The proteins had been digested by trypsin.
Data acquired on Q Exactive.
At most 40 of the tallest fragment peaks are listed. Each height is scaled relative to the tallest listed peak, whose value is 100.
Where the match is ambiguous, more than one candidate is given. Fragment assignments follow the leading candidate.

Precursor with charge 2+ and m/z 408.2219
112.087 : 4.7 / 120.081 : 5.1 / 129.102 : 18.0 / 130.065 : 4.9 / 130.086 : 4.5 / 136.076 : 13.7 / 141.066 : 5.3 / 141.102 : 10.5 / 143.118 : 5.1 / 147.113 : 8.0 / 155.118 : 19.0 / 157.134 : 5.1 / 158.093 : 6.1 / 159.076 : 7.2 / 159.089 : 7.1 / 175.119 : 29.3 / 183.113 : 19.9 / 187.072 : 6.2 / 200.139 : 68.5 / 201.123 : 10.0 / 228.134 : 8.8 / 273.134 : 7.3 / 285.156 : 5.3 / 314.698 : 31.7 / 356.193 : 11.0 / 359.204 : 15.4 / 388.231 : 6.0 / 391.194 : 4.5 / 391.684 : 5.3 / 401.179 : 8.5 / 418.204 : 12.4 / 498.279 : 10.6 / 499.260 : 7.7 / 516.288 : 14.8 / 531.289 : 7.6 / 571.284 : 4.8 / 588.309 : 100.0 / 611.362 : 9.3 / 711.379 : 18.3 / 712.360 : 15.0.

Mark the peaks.
175.12 (y1 +R), 418.20 (y3 +NE), 531.29 (y4 +I), 588.31 (y5 +G), 228.13 (b2 +NI), 285.16 (b3 +G), 158.09 (y1-NH3), 401.18 (y3-NH3), 571.28 (y5-NH3), 200.14 (a2), 112.09 (imm(R-NH3))

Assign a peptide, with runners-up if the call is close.
1) NIGINER | 98%

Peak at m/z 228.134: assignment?
m/z 228.134: b2, the first 2 residues (NI), charge 1+.

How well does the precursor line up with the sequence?
The m/z calculates to 408.2221, so the error is -0.6 ppm.

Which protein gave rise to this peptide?
Phosphoenolpyruvate carboxylase (A0A3Q7IBX1), residues 264 to 270; the same sequence is also encoded elsewhere (other genes: 1).

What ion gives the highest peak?
m/z 588.309 represents y5, namely the last 5 residues (GINER), charge 1+.